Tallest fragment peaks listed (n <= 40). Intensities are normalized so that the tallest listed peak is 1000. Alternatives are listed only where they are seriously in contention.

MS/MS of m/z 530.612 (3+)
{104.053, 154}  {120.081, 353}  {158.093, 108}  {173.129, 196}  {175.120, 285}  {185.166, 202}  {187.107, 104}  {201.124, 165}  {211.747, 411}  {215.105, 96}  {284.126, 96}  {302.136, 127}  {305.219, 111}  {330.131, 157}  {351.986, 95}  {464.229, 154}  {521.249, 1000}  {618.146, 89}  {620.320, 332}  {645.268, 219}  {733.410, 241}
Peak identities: 521.249 = y5; 620.320 = y6; 175.120 = y1; 733.410 = y7; 645.268 = b6; 330.131 = internal-DDV; 104.053 = Imm-M; 464.229 = y4; 302.136 = b3; 158.093 = y1-NH3; 187.107 = b2; 215.105 = internal-DV; 284.126 = b3-H2O
Assignment: VSDIDDVILVGGMTR
Conf.: 99%
Modifications: none
Elemental formula: C67H116N18O24S
Theoretical neutral mass: 1588.8131 Da
Matched intensity: 65%
From protein: Chaperone protein DnaK (dnaK, Q0K757)
Location: 332-346
Protein's organism: Cupriavidus necator
Neutral mass: 1588.814 Da
Residues whose order the peaks leave open: V1-S2, I4-D6, V7-I8, G12-T14

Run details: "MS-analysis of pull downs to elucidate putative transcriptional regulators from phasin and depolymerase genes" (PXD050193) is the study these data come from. The sample is from Cupriavidus necator H16. The sample: strain: Re2058/pCB113 (derived from H16); material: promoter pull-down eluate from crude protein extract; medium: mineral salts medium with canola oil and urea; treatment: promoter DNA pull-down. The enzyme used for digestion was trypsin. Spectra were acquired on Q Exactive HF. These are deconvoluted peaks, so an ion of higher charge, the precursor included, can appear at its 1+ m/z.